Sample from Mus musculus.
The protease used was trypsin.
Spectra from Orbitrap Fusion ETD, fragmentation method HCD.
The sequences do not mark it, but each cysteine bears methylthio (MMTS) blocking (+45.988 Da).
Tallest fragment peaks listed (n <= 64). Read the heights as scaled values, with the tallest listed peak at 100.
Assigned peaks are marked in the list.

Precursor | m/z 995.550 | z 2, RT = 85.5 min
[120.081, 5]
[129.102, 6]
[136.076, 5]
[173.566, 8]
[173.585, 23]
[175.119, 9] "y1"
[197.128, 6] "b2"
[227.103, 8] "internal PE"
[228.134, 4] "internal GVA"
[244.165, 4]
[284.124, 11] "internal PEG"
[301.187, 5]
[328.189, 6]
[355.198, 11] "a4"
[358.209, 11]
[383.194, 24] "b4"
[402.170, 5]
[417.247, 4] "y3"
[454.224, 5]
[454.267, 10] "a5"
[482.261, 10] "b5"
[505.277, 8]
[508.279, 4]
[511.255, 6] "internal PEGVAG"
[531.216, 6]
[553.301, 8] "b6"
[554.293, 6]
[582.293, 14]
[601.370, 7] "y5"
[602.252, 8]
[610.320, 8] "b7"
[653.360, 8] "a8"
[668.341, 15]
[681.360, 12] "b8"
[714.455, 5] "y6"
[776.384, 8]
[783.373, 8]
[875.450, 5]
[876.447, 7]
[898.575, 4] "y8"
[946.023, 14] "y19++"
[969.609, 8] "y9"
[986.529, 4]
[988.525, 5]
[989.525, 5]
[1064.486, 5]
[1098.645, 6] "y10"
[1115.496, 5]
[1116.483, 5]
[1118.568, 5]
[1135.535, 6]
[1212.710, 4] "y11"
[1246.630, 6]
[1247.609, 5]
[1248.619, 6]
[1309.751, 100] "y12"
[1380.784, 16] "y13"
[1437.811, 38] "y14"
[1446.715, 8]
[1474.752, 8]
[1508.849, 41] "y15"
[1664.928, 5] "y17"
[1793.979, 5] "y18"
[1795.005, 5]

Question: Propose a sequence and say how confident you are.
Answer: VPEGVAGAPNEAALLALIER [very strong, 99%]